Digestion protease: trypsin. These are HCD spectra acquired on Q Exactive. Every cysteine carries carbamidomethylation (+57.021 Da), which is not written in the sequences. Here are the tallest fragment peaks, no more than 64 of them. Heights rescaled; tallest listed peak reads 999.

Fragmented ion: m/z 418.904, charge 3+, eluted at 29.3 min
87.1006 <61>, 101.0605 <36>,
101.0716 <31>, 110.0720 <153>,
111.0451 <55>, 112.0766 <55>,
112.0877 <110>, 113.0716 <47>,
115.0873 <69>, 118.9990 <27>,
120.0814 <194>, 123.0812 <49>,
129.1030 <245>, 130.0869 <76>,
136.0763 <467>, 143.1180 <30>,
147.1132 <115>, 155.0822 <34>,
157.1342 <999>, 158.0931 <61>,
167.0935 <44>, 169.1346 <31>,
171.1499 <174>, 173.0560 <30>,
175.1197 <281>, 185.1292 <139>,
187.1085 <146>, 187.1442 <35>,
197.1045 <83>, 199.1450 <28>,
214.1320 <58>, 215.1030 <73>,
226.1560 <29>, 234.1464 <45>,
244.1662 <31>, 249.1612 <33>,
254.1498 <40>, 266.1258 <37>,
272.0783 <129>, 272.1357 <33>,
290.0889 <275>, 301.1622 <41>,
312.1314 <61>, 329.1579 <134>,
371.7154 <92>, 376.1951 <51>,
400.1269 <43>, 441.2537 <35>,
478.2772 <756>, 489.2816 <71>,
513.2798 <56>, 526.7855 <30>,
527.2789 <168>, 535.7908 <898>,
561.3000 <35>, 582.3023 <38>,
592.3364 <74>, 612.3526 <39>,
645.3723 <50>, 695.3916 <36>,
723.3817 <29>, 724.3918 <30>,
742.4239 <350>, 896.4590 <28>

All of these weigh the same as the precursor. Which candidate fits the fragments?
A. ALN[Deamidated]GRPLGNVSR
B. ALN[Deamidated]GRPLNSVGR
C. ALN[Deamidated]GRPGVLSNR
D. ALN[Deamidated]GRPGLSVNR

Pick C, ALN[Deamidated]GRPGVLSNR. In terms of matched b and y ions, the counts are 9 for A, 9 for B, 11 for C and 9 for D.

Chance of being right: 99%
Explained peaks:
imm R-NH3	112.0877
int PG	155.0822
a2	157.1342
y1-NH3	158.0931
int N[Deamidated]G	173.0560
y1	175.1197
b2	185.1292
int GR	214.1320
int PGV	254.1498
y2-NH3	272.1357
int N[Deamidated]GR	329.1579
y7^2+	371.7154
y3	376.1951
y8-NH3^2+	441.2537
y9^2+	478.2772
y4	489.2816
b5	513.2798
y10-H2O^2+	526.7855
y10-NH3^2+	527.2789
y10^2+	535.7908
y11^2+	592.3364
y6	645.3723
y7	742.4239